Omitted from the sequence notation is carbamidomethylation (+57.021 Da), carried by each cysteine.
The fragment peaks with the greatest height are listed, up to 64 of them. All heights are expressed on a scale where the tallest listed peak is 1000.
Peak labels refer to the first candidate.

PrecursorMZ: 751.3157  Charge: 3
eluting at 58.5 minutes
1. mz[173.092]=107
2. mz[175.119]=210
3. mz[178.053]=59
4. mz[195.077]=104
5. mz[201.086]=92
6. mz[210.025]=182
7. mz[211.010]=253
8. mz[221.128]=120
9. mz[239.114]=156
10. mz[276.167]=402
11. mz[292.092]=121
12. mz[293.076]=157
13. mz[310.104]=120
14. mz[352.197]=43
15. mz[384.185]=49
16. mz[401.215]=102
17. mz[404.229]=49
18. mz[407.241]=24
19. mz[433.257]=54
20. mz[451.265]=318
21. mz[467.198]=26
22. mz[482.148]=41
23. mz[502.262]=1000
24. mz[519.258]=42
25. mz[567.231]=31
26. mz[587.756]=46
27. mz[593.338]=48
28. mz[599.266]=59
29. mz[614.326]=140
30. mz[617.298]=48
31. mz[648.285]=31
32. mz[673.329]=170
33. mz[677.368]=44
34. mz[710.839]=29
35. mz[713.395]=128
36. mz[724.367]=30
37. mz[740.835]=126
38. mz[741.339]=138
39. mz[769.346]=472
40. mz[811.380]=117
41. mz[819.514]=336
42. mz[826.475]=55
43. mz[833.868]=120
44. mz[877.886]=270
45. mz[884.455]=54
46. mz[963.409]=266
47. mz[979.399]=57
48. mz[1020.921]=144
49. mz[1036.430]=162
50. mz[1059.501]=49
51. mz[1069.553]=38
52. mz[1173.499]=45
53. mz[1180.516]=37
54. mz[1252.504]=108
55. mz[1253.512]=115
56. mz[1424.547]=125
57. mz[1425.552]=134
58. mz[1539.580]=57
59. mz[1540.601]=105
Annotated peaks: 175.119 y1, 276.167 y2, 502.262 y4, 519.258 y8^2, 599.266 y9^2, 740.835 y11^2, 769.346 y12^2, 833.868 y13^2, 963.409 y16^2, 1020.921 y17^2, 195.077 b2-NH3, 310.104 b3-NH3, 482.148 b5-NH3, 741.339 y11^2 isotope
Possible sequences:
- NPDGDSEGPWCYTRDPETR, 99%
Modified residues: only the fixed ones | Calculated monoisotopic mass: 2250.9236 Da | Matched intensity: 42% | Cleavages seen: 10 of 18 | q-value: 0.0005 | Source protein: Plasminogen (plg, A0A1S3S8H0) | Location: 153-171 | Species: Salmo salar

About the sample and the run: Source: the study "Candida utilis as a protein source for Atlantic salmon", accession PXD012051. Species: Salmo salar. Sample details: material: blood plasma. The protein sample was treated with trypsin for digestion. Mass spectrometer used: Q Exactive.